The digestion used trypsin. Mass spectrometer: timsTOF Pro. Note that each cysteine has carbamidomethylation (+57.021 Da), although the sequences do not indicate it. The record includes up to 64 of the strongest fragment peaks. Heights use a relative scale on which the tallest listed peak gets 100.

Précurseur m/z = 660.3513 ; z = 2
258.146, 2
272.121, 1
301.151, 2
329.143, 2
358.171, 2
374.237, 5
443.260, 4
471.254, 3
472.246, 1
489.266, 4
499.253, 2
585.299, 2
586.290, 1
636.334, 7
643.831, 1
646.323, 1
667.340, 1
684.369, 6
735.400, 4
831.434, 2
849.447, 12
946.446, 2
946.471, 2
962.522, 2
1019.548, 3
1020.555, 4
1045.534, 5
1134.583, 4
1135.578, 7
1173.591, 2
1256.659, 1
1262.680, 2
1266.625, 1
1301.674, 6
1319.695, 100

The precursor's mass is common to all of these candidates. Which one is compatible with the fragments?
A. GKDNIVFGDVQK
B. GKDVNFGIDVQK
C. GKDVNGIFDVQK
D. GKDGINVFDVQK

D; GKDGINVFDVQK. Series b and y, matched ions: 10 for A, 10 for B, 12 for C and 18 for D.

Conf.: 0.99
Assigned peaks:
258.15,y2-NH3
301.15,b3
358.17,b4
374.24,y3
443.26,a5
471.25,b5
472.25,y4-NH3
489.27,y4
585.30,b6
636.33,y5
667.34,b7-NH3
684.37,b7
735.40,y6
831.43,b8
849.45,y7
946.47,b9
962.52,y8
1019.55,y9
1045.53,b10
1134.58,y10
1173.59,b11
1262.68,y11
1319.70,prec